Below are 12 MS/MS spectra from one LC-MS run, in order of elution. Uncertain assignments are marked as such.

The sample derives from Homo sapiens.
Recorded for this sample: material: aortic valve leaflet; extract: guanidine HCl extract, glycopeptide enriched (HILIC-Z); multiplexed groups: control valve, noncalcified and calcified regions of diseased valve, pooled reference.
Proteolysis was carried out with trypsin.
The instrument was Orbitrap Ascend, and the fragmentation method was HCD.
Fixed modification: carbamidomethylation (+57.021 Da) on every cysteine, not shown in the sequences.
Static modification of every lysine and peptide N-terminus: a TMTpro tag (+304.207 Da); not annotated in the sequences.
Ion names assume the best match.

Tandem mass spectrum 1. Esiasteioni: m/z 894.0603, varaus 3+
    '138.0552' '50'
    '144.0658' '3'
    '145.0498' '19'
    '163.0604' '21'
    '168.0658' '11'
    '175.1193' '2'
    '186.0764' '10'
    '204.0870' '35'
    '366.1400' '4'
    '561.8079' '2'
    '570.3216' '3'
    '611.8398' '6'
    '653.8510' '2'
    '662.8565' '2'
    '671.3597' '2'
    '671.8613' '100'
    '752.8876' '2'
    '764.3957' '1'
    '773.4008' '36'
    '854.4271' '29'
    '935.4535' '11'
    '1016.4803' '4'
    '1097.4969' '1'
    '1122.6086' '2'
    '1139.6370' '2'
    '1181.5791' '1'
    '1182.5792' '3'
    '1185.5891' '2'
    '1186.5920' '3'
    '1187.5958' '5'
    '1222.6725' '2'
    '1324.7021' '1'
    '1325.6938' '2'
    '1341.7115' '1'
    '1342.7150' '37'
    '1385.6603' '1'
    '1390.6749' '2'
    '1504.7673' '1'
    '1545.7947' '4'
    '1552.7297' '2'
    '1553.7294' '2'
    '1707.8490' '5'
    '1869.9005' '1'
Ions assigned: no assignments
Possible sequences: unidentified

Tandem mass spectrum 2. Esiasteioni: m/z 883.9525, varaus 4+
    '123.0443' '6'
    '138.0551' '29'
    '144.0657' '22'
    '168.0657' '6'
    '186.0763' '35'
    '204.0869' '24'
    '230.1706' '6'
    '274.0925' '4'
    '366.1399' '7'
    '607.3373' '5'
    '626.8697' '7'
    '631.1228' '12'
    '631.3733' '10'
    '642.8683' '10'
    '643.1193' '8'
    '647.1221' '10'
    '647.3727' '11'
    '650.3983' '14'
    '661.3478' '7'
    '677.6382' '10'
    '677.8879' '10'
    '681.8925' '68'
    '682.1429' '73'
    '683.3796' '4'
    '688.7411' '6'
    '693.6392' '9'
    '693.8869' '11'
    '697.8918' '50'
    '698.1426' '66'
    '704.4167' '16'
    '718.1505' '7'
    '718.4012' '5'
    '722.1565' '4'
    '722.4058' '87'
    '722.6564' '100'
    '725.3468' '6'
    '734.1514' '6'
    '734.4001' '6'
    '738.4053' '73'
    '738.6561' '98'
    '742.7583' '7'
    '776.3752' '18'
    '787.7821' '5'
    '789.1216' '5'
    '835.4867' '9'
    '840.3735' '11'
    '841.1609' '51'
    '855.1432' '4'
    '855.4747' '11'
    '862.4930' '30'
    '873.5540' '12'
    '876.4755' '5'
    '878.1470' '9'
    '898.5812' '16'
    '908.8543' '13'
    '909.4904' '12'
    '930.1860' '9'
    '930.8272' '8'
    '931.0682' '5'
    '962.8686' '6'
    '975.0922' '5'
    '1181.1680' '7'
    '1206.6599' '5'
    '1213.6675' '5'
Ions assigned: no assignments
Possible sequences: no confident match

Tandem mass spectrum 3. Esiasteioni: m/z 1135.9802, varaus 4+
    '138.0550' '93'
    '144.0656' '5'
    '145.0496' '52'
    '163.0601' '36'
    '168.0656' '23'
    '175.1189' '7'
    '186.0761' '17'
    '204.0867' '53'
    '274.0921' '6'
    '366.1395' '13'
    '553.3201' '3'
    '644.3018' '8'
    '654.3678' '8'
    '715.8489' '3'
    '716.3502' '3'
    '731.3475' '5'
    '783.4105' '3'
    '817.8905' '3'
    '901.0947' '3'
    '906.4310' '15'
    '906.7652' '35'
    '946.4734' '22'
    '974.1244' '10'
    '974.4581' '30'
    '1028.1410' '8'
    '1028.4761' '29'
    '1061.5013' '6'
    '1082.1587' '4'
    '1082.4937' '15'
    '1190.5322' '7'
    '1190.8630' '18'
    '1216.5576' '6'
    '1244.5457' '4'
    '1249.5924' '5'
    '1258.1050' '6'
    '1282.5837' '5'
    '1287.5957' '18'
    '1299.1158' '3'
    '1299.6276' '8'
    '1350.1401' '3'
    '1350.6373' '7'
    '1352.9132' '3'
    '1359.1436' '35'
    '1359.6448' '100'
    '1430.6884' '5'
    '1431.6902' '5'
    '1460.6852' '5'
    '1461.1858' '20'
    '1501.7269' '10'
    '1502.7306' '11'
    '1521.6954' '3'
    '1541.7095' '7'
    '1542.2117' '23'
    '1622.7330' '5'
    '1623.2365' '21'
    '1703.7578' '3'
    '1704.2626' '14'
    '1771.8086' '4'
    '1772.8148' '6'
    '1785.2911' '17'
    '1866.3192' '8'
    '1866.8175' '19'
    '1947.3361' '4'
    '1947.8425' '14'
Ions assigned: 175.12 -> y1+ +R | 553.32 -> y4+ +HQL | 654.37 -> y5+ +T | 783.41 -> y6+ +E | 946.47 -> y7+ +Y | 1061.50 -> y8+ +D | 1190.53 -> y9+ +E | 1287.60 -> y10+ +P | 644.30 -> y10++ | 1501.73 -> y12+ +TI | 138.06 -> oxonium HexNAc fragment | 144.07 -> oxonium HexNAc fragment | 168.07 -> oxonium HexNAc-2H2O | 186.08 -> oxonium HexNAc-H2O | 204.09 -> oxonium HexNAc | 366.14 -> oxonium HexHexNAc | 906.43 -> Y1+++ | 974.12 -> Y2+++ | 1028.14 -> Y3+++ | 1082.16 -> Y4+++ | 1359.14 -> Y1++ | 1460.69 -> Y2++ | 1541.71 -> Y3++ | 1622.73 -> Y4++ | 1703.76 -> Y5++ | 906.77 -> Y1+++ isotope | 974.46 -> Y2+++ isotope | 1028.48 -> Y3+++ isotope | 1359.64 -> Y1++ isotope | 1502.73 -> y12+ isotope | 1542.21 -> Y3++ isotope
Possible sequences:
#1 YRCN(HexNAc2Hex10)DTIPEDYETHQLR (0.90)
Source protein: Cartilage oligomeric matrix protein (COMP, P49747)

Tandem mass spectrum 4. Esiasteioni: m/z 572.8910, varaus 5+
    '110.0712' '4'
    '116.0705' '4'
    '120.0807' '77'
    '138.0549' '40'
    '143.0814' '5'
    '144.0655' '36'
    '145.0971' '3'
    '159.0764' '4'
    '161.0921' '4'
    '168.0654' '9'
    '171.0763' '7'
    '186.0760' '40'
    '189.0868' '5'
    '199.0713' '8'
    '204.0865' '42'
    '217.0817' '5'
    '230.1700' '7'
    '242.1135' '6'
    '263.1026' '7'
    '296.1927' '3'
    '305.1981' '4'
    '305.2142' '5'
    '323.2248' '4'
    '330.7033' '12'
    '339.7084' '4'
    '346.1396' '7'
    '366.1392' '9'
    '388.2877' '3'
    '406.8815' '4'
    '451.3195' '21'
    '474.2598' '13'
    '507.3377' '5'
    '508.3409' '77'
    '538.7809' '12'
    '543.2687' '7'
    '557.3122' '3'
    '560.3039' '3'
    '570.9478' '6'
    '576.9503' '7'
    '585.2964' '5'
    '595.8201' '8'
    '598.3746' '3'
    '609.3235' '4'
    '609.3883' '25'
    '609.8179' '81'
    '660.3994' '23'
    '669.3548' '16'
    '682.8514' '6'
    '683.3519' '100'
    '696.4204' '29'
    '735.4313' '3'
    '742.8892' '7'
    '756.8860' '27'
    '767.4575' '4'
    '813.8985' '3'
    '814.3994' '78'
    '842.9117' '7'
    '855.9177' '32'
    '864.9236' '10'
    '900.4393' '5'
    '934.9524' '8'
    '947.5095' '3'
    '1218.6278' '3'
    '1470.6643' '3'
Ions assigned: no assignments
Possible sequences: no confident match

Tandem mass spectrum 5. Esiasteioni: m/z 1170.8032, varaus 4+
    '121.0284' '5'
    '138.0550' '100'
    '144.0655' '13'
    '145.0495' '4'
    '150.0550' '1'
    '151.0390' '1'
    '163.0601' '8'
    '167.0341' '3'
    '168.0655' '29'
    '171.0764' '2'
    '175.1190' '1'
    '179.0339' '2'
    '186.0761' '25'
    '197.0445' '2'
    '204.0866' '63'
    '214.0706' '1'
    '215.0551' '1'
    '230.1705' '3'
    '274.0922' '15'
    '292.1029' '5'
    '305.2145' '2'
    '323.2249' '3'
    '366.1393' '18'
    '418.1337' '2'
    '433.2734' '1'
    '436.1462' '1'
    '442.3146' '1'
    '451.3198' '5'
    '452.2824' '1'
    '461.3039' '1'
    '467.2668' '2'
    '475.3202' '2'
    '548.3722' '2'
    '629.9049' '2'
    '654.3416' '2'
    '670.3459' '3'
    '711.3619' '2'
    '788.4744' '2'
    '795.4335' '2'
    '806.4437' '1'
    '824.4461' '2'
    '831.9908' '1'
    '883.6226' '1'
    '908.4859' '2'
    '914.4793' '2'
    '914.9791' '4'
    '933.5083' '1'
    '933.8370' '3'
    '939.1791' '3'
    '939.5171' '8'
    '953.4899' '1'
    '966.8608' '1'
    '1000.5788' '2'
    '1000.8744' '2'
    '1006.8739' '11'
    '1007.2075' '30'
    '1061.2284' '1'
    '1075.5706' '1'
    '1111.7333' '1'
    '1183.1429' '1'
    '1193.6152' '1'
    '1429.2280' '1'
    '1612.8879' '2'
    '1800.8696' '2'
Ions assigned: 451.32 -> y1+ +K | 883.62 -> y2+ +K | 442.31 -> y2++ | 1111.73 -> y4+ +EV | 629.90 -> y5++ +F | 452.28 -> b1+ +F | 654.34 -> b3+ +SD | 711.36 -> b4+ +G | 824.45 -> b5+ +L | 953.49 -> b6+ +E | 806.44 -> b5-H2O+ | 138.06 -> oxonium HexNAc fragment | 144.07 -> oxonium HexNAc fragment | 168.07 -> oxonium HexNAc-2H2O | 186.08 -> oxonium HexNAc-H2O | 204.09 -> oxonium HexNAc | 366.14 -> oxonium HexHexNAc | 939.18 -> Y0+++ | 1006.87 -> Y1+++ | 305.21 -> cleaved tag | 939.52 -> Y0+++ isotope | 1007.21 -> Y1+++ isotope
Possible sequences:
#1 FSDGLESNSSTQFEVKK carrying about 1865 Da of N-glycan of unsettled composition (0.90)

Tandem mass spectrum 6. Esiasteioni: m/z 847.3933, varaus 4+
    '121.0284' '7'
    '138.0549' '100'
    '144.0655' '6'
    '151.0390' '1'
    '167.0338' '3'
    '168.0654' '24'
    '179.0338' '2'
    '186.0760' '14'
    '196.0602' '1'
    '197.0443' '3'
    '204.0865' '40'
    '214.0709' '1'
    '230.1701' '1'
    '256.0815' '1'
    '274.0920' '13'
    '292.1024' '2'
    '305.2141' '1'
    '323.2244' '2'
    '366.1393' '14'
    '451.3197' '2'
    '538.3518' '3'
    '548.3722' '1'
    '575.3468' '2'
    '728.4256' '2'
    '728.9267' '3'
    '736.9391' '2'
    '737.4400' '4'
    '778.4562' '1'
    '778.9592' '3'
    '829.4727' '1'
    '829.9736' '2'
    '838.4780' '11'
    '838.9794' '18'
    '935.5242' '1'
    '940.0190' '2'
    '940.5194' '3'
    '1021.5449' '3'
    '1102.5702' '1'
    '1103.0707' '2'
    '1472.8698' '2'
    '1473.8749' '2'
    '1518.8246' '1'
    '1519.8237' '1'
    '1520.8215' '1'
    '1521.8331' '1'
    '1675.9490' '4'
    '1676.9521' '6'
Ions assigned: 451.32 -> y1+ +K | 538.35 -> y2+ +S | 575.35 -> b3+ +GVN | 935.52 -> b6+ +FNV | 138.05 -> oxonium HexNAc fragment | 144.07 -> oxonium HexNAc fragment | 168.07 -> oxonium HexNAc-2H2O | 186.08 -> oxonium HexNAc-H2O | 204.09 -> oxonium HexNAc | 274.09 -> oxonium NeuAc-H2O | 292.10 -> oxonium NeuAc | 366.14 -> oxonium HexHexNAc | 736.94 -> Y0++ | 838.48 -> Y1++ | 940.02 -> Y2++ | 1472.87 -> Y0+ | 1675.95 -> Y1+ | 305.21 -> cleaved tag | 737.44 -> Y0++ isotope | 838.98 -> Y1++ isotope | 940.52 -> Y2++ isotope | 1473.87 -> Y0+ isotope | 1676.95 -> Y1+ isotope
Possible sequences:
#1 GVNFN(HexNAc4Hex5NeuAc1)VSK (0.90)
Source protein: Plasma kallikrein (KLKB1, P03952)

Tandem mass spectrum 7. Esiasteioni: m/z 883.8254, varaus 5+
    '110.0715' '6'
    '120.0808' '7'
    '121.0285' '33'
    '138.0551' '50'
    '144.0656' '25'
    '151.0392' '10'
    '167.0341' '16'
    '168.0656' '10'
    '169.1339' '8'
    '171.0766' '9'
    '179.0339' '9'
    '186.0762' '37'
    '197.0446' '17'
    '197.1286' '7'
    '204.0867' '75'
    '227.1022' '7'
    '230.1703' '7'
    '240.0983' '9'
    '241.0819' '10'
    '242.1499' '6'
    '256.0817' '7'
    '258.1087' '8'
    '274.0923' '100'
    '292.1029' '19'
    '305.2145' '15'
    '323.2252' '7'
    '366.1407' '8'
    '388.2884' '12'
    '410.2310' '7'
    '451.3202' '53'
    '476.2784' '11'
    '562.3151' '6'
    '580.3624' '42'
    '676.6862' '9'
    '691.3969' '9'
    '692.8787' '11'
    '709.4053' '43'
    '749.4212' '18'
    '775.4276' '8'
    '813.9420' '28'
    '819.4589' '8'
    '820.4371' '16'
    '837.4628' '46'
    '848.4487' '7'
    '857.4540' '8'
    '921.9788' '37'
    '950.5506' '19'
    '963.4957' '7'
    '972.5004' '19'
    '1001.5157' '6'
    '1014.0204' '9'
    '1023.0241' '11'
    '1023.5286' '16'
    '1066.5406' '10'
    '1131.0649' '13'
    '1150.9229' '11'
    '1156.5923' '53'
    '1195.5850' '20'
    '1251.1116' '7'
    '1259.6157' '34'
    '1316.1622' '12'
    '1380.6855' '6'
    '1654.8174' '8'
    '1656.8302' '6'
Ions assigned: 451.32 -> y1+ +K | 580.36 -> y2+ +E | 709.41 -> y3+ +E | 837.46 -> y4+ +Q | 950.55 -> y5+ +I | 562.32 -> b2+ +QE | 775.43 -> b4+ +VN | 692.88 -> b9++ | 749.42 -> b10++ +I | 813.94 -> b11++ +E | 857.45 -> b12++ +S | 921.98 -> b13++ +E | 972.50 -> b14++ +T | 1023.02 -> b15++ +T | 1066.54 -> b16++ +S | 1131.06 -> b17++ +E | 1195.59 -> b18++ +E | 1259.62 -> b19++ +Q | 1316.16 -> b20++ +I | 691.40 -> y3-H2O+ | 819.46 -> y4-H2O+ | 820.44 -> y4-NH3+ | 410.23 -> y4-H2O++ | 848.45 -> b12-H2O++ | 963.50 -> b14-H2O++ | 1014.02 -> b15-H2O++ | 1251.11 -> b19-NH3++ | 138.06 -> oxonium HexNAc fragment | 144.07 -> oxonium HexNAc fragment | 168.07 -> oxonium HexNAc-2H2O | 186.08 -> oxonium HexNAc-H2O | 204.09 -> oxonium HexNAc | 274.09 -> oxonium NeuAc-H2O | 292.10 -> oxonium NeuAc | 366.14 -> oxonium HexHexNAc | 1156.59 -> Y0+++ | 169.13 -> PV-CO internal | 197.13 -> PV internal | 240.10 -> QE-H2O internal | 242.15 -> QI internal | 258.11 -> QE internal | 305.21 -> cleaved tag | 1023.53 -> b15++ isotope
Possible sequences:
#1 QEVNPVRQEIESETTSEEQIQEEK and O-linked sugar of composition HexNAc1Hex1NeuAc2 (+947.323 Da), position not fixed by the fragments (0.90)

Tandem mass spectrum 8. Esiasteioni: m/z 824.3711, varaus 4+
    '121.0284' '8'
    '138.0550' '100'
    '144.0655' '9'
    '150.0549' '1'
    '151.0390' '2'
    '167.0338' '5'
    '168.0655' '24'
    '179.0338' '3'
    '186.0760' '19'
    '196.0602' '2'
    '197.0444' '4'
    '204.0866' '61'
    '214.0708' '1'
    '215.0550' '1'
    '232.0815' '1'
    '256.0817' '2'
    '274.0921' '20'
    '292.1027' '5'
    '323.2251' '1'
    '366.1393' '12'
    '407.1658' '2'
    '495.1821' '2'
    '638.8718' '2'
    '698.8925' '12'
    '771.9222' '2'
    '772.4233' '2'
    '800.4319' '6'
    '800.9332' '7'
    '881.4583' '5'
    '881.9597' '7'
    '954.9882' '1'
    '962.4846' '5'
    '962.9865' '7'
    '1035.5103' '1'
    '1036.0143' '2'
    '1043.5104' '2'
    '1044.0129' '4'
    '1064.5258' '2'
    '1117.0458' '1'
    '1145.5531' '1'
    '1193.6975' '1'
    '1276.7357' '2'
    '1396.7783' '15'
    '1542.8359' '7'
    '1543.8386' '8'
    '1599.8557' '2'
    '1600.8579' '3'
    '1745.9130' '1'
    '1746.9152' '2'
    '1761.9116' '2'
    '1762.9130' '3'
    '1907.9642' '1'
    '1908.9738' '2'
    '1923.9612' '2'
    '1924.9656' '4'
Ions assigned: no assignments
Possible sequences: not identified

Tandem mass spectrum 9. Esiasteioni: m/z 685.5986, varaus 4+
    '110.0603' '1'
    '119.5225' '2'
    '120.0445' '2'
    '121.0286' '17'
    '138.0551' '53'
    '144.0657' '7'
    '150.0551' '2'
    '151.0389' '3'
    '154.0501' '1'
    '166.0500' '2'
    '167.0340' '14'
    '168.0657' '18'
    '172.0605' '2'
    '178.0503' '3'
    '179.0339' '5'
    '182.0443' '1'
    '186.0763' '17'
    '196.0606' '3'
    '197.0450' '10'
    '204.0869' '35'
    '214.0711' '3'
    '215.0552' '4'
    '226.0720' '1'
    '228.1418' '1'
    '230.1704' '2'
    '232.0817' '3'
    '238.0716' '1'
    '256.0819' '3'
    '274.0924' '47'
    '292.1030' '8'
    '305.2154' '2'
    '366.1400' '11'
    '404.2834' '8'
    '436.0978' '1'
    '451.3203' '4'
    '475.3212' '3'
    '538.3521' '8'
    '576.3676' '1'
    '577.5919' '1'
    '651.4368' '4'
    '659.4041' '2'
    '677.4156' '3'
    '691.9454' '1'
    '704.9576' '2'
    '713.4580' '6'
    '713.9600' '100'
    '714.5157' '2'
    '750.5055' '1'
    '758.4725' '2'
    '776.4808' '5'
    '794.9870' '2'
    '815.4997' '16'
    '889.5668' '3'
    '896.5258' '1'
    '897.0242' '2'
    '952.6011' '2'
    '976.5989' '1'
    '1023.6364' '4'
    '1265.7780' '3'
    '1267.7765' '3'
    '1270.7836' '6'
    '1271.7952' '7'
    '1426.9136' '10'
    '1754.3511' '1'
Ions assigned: 451.32 -> y1+ +K | 538.35 -> y2+ +S | 651.44 -> y3+ +I | 750.51 -> y4+ +V | 952.60 -> y6+ +TT | 1023.64 -> y7+ +A | 404.28 -> b1+ +V | 475.32 -> b2+ +A | 576.37 -> b3+ +T | 677.42 -> b4+ +T | 776.48 -> b5+ +V | 889.57 -> b6+ +I | 976.60 -> b7+ +S | 659.40 -> b4-H2O+ | 758.47 -> b5-H2O+ | 138.06 -> oxonium HexNAc fragment | 144.07 -> oxonium HexNAc fragment | 168.07 -> oxonium HexNAc-2H2O | 186.08 -> oxonium HexNAc-H2O | 204.09 -> oxonium HexNAc | 274.09 -> oxonium NeuAc-H2O | 292.10 -> oxonium NeuAc | 366.14 -> oxonium HexHexNAc | 713.96 -> Y0++ | 815.50 -> Y1++ | 1426.91 -> Y0+ | 305.22 -> cleaved tag
Possible sequences:
#1 VATTVISK and O-linked sugar of composition HexNAc2Hex2NeuAc2 (+1312.455 Da), position not fixed by the fragments (0.90)

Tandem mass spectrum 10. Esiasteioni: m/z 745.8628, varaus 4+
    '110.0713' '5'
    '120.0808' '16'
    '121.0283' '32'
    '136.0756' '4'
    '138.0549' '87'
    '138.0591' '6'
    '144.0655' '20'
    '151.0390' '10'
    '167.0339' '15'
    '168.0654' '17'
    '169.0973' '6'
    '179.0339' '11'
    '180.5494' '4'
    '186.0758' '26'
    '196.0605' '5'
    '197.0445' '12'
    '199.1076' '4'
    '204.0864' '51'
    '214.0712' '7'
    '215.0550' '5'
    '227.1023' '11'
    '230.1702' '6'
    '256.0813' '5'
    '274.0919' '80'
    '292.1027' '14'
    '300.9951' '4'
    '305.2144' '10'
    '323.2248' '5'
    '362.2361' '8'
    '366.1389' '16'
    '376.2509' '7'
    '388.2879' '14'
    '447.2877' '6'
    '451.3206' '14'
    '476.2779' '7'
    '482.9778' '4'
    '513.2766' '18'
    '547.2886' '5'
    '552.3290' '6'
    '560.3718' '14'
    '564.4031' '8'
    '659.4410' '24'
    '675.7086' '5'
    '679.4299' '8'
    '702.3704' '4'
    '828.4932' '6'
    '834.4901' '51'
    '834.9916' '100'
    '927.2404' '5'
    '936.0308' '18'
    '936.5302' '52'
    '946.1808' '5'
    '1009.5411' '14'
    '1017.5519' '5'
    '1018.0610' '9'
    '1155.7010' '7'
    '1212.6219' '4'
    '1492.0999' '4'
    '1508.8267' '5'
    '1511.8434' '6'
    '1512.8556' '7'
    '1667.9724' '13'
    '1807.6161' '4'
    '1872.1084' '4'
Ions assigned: no assignments
Possible sequences: not identified

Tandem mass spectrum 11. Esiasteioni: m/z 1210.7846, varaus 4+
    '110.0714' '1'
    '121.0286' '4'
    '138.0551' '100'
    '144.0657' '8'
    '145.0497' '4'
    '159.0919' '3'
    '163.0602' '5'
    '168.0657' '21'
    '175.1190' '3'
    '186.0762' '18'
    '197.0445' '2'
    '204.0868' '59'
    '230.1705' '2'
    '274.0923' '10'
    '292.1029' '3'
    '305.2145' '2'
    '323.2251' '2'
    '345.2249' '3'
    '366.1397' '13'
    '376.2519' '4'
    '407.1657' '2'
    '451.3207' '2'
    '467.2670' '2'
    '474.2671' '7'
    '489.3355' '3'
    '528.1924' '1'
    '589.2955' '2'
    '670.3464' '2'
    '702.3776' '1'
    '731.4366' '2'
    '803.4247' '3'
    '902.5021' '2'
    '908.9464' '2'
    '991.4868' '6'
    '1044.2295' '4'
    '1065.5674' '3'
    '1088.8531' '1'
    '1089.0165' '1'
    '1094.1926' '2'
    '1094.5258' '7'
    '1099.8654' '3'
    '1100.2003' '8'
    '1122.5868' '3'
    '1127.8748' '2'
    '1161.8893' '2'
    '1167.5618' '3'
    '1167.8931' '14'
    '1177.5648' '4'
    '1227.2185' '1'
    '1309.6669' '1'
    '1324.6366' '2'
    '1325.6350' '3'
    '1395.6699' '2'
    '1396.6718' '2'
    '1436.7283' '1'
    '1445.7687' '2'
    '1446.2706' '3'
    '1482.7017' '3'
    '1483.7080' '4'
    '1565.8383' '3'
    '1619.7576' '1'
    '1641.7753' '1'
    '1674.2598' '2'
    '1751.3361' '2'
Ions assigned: 175.12 -> y1+ +R | 345.22 -> y3+ +GI | 474.27 -> y4+ +E | 589.30 -> y5+ +D | 702.38 -> y6+ +L | 803.42 -> y7+ +T | 991.49 -> y9+ +GM | 1177.56 -> y10+ +W | 1324.64 -> y11+ +F | 1395.67 -> y12+ +A | 1482.70 -> y13+ +S | 1619.76 -> y14+ +H | 376.25 -> b1+ +A | 489.34 -> b2+ +I | 731.44 -> b4+ +NQ | 902.50 -> b6+ +GN | 1065.57 -> b7+ +Y | 1122.59 -> b8+ +G | 1436.73 -> b10+ +WQ | 138.06 -> oxonium HexNAc fragment | 144.07 -> oxonium HexNAc fragment | 168.07 -> oxonium HexNAc-2H2O | 186.08 -> oxonium HexNAc-H2O | 204.09 -> oxonium HexNAc | 366.14 -> oxonium HexHexNAc | 528.19 -> oxonium Hex2HexNAc | 1099.87 -> Y0+++ | 1167.56 -> Y1+++ | 110.07 -> imm(H) | 159.09 -> imm(W) | 305.21 -> cleaved tag | 1100.20 -> Y0+++ isotope | 1325.64 -> y11+ isotope | 1396.67 -> y12+ isotope | 1483.71 -> y13+ isotope
Possible sequences:
#1 AINQGNYGWQAGNHSAFWGMTLDEGIR with an N-glycan of about 1541 Da, composition not settled, taking the precursor as the M+2 isotope peak (0.90)

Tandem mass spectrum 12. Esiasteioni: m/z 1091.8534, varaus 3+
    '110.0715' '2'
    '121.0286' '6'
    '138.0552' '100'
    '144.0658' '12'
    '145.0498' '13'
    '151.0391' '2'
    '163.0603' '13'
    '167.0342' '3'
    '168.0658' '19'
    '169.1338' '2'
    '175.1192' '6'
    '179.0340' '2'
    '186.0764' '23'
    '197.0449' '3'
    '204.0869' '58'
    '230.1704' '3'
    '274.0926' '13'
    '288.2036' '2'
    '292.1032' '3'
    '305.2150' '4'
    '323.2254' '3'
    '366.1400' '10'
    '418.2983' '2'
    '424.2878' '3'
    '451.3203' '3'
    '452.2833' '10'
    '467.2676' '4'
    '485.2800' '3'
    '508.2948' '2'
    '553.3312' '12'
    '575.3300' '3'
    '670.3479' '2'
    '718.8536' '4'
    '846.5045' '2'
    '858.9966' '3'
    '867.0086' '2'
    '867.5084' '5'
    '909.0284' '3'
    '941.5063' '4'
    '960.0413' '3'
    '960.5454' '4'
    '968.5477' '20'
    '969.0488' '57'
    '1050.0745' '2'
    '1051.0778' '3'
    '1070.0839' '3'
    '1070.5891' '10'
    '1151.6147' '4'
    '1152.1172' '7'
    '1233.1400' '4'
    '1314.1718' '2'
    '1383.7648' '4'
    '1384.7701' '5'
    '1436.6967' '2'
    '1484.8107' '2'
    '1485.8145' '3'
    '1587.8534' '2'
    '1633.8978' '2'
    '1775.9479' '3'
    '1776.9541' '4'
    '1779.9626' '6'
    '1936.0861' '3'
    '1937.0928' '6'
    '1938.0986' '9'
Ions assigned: 175.12 -> y1+ +R | 288.20 -> y2+ +L | 575.33 -> y4+ +TW | 452.28 -> b1+ +F | 553.33 -> b2+ +T | 846.50 -> b5+ +PPV | 485.28 -> y8-NH3++ | 424.29 -> a1+ | 138.06 -> oxonium HexNAc fragment | 144.07 -> oxonium HexNAc fragment | 168.07 -> oxonium HexNAc-2H2O | 186.08 -> oxonium HexNAc-H2O | 204.09 -> oxonium HexNAc | 366.14 -> oxonium HexHexNAc | 867.01 -> Y0++ | 968.55 -> Y1++ | 1070.08 -> Y2++ | 1936.09 -> Y1+ | 305.22 -> cleaved tag | 1937.09 -> Y1+ isotope | 1938.10 -> Y1+ 2nd isotope
Possible sequences:
#1 FTPPVVNVTWLR, glycosylated (about 1541 Da of glycan, composition uncertain) (0.90)